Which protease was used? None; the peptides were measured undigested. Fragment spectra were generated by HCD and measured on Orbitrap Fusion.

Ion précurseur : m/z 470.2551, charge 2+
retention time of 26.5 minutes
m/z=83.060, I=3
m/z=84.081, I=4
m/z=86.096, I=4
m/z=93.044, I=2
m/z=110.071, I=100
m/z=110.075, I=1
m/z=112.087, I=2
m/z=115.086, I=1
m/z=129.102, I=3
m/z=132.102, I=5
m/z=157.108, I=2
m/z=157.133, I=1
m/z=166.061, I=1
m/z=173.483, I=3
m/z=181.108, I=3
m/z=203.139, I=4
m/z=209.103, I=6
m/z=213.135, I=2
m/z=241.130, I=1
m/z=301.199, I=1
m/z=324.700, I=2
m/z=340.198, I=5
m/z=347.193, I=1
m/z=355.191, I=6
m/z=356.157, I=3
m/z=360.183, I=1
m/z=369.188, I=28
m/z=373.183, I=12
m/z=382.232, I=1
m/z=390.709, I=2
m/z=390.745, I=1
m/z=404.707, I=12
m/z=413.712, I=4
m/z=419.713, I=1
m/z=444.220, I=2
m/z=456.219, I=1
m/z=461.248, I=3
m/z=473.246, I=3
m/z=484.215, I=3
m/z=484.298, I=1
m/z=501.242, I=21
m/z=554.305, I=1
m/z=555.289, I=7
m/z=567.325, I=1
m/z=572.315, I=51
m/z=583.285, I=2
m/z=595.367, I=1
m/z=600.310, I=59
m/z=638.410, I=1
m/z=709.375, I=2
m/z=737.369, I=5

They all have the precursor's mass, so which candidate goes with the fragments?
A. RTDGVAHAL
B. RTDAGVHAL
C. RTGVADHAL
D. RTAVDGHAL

It is B, RTDAGVHAL.

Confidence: very high, 99%
Ions assigned: 132.102 y1, 203.139 y2, 340.198 y3, 567.325 y6, 373.183 b3, 444.220 b4, 501.242 b5, 600.310 b6, 737.369 b7, 369.188 b7 2+, 404.707 b8 2+, 241.130 b2-NH3, 356.157 b3-NH3, 484.215 b5-NH3, 583.285 b6-NH3, 360.183 b7-H2O 2+, 473.246 a5, 572.315 a6, 709.375 a7, 461.248 precursor-H2O 2+, 181.108 internal HA-CO, 209.103 internal HA, 86.096 immonium L/I, 110.071 immonium H, 112.087 immonium R-NH3